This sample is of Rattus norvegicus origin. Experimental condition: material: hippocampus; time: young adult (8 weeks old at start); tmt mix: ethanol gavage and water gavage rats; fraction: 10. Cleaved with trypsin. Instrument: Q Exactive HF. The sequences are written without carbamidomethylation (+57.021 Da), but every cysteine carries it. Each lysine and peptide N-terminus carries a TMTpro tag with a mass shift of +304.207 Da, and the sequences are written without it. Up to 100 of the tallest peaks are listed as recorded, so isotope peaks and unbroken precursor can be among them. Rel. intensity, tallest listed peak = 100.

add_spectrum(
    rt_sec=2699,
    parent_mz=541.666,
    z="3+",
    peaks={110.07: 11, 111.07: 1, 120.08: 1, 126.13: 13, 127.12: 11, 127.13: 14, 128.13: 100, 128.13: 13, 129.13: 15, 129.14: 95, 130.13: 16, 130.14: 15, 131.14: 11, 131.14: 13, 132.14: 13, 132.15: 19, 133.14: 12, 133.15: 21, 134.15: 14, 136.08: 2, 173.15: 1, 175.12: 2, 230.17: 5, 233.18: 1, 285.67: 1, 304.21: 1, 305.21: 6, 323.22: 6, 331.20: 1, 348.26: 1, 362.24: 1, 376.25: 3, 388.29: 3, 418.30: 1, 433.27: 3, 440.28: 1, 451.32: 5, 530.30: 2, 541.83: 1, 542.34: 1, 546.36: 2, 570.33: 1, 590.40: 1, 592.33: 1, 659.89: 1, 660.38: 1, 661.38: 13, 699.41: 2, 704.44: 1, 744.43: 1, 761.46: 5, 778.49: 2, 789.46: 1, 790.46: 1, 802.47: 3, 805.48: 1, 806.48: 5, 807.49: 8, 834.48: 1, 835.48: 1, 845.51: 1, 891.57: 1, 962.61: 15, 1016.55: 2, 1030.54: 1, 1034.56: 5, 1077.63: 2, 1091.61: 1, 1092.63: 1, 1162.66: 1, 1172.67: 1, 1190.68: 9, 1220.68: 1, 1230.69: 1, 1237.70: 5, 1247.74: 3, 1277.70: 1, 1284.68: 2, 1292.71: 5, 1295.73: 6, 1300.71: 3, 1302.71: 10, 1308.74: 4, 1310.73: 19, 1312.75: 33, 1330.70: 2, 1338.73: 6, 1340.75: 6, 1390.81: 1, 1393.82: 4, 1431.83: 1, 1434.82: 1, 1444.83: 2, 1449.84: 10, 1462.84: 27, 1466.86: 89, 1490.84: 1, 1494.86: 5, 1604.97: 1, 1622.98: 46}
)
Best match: AGLDAIGNRK
Confidence: 90%
Mods: only the fixed ones | Chemical formula: C58[13C]14H125N17[15N]4O20 | Monoisotopic mass: 1621.9761 Da | Bonds covered: 8 of 9 | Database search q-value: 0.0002 | Protein: SPARC-like protein 1 (Sparcl1, P24054) | Position in protein: 286-295 | Taxon: Rattus norvegicus | Order not fixed by the main ion series: G7-N8
Marked peaks:
128.13  reporter ion
129.14  reporter ion
1622.98  p
133.15  reporter ion
132.15  reporter ion
130.13  reporter ion
962.61  y6
130.14  reporter ion
129.13  reporter ion
134.15  reporter ion
127.13  reporter ion
132.14  reporter ion
131.14  reporter ion
128.13  reporter ion
126.13  reporter ion
661.38  b4
133.14  reporter ion
127.12  reporter ion
131.14  reporter ion
305.21  cleaved tag
761.46  y4-NH3
451.32  y1
1247.74  y9
433.27  b2
376.25  b1
1077.63  y7
778.49  y4
546.36  b3
348.26  a1
1172.67  b9
845.51  b6
704.44  y3-NH3
891.57  y5
590.40  y2-NH3
304.21  y2 2+